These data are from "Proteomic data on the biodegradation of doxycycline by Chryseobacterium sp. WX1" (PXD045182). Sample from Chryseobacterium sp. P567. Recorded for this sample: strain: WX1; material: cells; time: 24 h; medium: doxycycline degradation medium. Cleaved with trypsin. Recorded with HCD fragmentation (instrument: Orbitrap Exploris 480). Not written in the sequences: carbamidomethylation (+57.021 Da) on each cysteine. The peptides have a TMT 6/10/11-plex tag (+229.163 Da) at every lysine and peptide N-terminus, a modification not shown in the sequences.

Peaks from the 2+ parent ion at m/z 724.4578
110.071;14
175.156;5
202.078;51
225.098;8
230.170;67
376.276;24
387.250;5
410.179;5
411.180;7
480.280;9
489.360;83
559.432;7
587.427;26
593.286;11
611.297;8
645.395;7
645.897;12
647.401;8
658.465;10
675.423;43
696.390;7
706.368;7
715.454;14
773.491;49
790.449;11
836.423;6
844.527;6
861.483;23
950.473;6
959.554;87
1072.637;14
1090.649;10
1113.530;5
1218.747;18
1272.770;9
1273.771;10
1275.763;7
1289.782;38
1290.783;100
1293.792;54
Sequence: KADADLK - 0.99
Formula: C56[13C]12H117N12[15N]3O18; Calculated monoisotopic mass: 1446.9015 Da; Precursor mass error: -0.3 ppm; Explained intensity: 53%; Backbone bonds with an ion: 6 of 6; Order taken from the database: none
Explained peaks:
376.276 → y1
489.360 → y2
675.423 → y4
790.449 → y5
861.483 → y6
587.427 → b1
658.465 → b2
773.491 → b3
844.527 → b4
959.554 → b5
480.280 → b5++
1072.637 → b6
559.432 → a1
715.454 → p-H2O++
230.170 → tag ion